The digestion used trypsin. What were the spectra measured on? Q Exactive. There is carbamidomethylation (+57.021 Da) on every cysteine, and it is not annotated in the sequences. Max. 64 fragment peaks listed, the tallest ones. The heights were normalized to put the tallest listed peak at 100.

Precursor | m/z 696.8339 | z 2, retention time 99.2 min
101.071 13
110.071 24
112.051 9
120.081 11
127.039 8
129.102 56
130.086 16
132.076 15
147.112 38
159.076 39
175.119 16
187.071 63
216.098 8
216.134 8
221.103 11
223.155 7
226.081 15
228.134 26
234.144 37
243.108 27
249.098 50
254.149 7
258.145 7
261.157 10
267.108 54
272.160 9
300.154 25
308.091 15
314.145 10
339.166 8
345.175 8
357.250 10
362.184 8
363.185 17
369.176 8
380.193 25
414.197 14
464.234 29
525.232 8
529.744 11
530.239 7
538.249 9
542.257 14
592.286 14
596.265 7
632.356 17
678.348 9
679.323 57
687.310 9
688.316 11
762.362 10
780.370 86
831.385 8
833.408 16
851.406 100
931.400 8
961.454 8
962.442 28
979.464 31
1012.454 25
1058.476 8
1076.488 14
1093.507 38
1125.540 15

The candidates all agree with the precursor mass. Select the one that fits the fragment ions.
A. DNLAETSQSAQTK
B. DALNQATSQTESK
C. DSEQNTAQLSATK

Answer: B, DALNQATSQTESK.

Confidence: 0.99
What each peak is: 851.406 (y8) | 780.370 (y7) | 187.071 (b2) | 679.323 (y6) | 129.102 (y1-H2O) | 159.076 (a2) | 147.112 (y1) | 1093.507 (y10) | 234.144 (y2) | 979.464 (y9) | 464.234 (y4) | 962.442 (y9-NH3) | 243.108 (int(NQ)) | 228.134 (int(LN)) | 300.154 (b3) | 363.185 (y3) | 130.086 (y1-NH3) | 1076.488 (y10-NH3) | 542.257 (b5) | 592.286 (y5) | 414.197 (b4) | 101.071 (imm. Q) | 688.316 (p-NH3²⁺) | 314.145 (int(NQA)) | 762.362 (y7-H2O) | 272.160 (a3) | 538.249 (y10-H2O²⁺) | 525.232 (b5-NH3) | 216.134 (y2-H2O) | 345.175 (y3-H2O) | 961.454 (y9-H2O) | 216.098 (int(SQ)) | 596.265 (b6-NH3)